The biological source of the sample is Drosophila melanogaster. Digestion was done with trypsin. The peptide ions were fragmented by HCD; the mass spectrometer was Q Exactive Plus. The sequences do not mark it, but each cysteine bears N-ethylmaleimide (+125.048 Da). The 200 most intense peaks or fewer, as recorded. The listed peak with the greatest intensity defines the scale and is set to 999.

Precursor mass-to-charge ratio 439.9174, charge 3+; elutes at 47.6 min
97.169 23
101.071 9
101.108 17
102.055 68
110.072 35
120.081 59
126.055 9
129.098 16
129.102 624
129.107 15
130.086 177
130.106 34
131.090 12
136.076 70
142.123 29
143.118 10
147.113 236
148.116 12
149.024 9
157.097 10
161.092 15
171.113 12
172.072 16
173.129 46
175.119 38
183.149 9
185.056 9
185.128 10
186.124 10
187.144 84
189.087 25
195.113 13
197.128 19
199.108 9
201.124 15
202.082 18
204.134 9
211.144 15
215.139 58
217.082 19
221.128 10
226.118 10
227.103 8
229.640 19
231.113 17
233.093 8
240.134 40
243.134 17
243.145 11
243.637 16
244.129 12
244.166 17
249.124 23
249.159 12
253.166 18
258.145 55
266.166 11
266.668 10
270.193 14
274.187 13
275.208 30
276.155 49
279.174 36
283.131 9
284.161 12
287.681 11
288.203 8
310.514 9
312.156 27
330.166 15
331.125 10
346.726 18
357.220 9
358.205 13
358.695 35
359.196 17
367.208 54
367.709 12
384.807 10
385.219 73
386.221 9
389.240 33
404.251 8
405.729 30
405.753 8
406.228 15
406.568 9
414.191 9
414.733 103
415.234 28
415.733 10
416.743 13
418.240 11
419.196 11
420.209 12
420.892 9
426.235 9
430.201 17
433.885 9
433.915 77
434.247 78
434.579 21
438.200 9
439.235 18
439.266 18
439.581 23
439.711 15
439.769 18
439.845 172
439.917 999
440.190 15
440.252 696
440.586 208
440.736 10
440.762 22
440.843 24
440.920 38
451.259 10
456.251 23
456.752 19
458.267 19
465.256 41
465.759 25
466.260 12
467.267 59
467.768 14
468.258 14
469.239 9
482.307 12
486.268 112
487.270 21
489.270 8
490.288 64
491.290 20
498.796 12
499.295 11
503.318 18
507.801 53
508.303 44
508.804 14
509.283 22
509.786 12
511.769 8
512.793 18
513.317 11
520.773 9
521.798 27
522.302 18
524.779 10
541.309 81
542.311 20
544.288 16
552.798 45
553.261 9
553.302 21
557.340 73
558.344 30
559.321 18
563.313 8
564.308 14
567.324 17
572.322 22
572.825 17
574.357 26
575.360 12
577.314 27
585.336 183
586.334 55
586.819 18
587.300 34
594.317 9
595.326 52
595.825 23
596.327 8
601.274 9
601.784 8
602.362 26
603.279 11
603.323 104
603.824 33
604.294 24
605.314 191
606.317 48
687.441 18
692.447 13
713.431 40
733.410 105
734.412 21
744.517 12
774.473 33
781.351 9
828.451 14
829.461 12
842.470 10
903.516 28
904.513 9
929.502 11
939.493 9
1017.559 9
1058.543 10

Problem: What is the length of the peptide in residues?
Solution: Peptide length = 11 residues.

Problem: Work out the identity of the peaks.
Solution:
| m/z | ion |
|---|---|
| 147.113 | y1 |
| 276.155 | y2 |
| 389.240 | y3 |
| 490.288 | y4 |
| 605.314 | y5 |
| 733.410 | y6 |
| 367.208 | y6++ |
| 416.743 | y7++ |
| 467.267 | y8++ |
| 524.779 | y9++ |
| 270.193 | b2 |
| 385.219 | b3 |
| 486.268 | b4 |
| 585.336 | b5 |
| 713.431 | b6 |
| 357.220 | b6++ |
| 828.451 | b7 |
| 414.733 | b7++ |
| 929.502 | b8 |
| 465.256 | b8++ |
| 521.798 | b9++ |
| 129.102 | y1-H2O |
| 130.086 | y1-NH3 |
| 258.145 | y2-H2O |
| 587.300 | y5-H2O |
| 358.205 | y6-H2O++ |
| 358.695 | y6-NH3++ |
| 594.317 | y10-NH3++ |
| 253.166 | b2-NH3 |
| 468.258 | b4-H2O |
| 469.239 | b4-NH3 |
| 567.324 | b5-H2O |
| 405.729 | b7-H2O++ |
| 456.251 | b8-H2O++ |
| 512.793 | b9-H2O++ |
| 577.314 | b10-H2O++ |
| 557.340 | a5 |
| 433.915 | precursor-H2O+++ |
| 439.917 | precursor+++ |
| 173.129 | int. TV-CO |
| 187.144 | int. TL-CO |
| 189.087 | int. DT-CO |
| 197.128 | int. TL-H2O |
| 201.124 | int. TV |
| 215.139 | int. TL |
| 217.082 | int. DT |
| 243.134 | int. LE |
| 244.129 | int. KD |
| 312.156 | int. DTL-H2O |
| 330.166 | int. DTL |
| 101.108 | immonium K |
| 102.055 | immonium E |
| 130.106 | y1-H2O isotope |
| 131.090 | y1-NH3 isotope |
| 148.116 | y1 isotope |
| 359.196 | y6-NH3++ isotope |
| 367.709 | y6++ isotope |
| 386.221 | b3 isotope |
| 406.228 | b7-H2O++ isotope |
| 415.234 | b7++ isotope |
| 415.733 | b7++ 2nd isotope |
| 434.247 | precursor-H2O+++ isotope |
| 434.579 | precursor-H2O+++ 2nd isotope |
| 440.252 | precursor+++ isotope |
| 440.586 | precursor+++ 2nd isotope |
| 456.752 | b8-H2O++ isotope |
| 465.759 | b8++ isotope |
| 466.260 | b8++ 2nd isotope |
| 467.768 | y8++ isotope |
| 487.270 | b4 isotope |
| 491.290 | y4 isotope |
| 522.302 | b9++ isotope |
| 558.344 | a5 isotope |
| 586.334 | b5 isotope |
| 606.317 | y5 isotope |
| 734.412 | y6 isotope |
| 829.461 | b7 isotope |

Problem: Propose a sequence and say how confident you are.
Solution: IRDTVKDTLEK, 0.99

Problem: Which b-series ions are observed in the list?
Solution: b2, b3, b4, b5, b6, b7, b8 and b9.